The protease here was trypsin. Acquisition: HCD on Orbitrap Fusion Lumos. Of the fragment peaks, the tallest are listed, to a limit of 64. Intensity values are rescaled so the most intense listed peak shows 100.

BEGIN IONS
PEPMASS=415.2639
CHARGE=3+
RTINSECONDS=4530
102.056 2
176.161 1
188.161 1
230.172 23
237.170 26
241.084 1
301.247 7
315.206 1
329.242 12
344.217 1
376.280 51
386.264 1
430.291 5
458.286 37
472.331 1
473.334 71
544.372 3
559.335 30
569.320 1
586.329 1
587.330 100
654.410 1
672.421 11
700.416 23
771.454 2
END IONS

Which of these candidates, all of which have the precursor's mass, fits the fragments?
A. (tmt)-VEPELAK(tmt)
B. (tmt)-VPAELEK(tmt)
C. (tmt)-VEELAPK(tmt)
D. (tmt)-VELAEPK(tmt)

(tmt)-VEELAPK(tmt), candidate C.

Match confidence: 99%
Fragment annotation:
Imm-E: 102.056
whole tag: 230.172
y2(2+): 237.170
a1: 301.247
b1: 329.242
y1: 376.280
a2: 430.291
b2: 458.286
y2: 473.334
y3: 544.372
a3: 559.335
b3-H2O: 569.320
b3: 587.330
a4: 672.421
b4: 700.416
b5: 771.454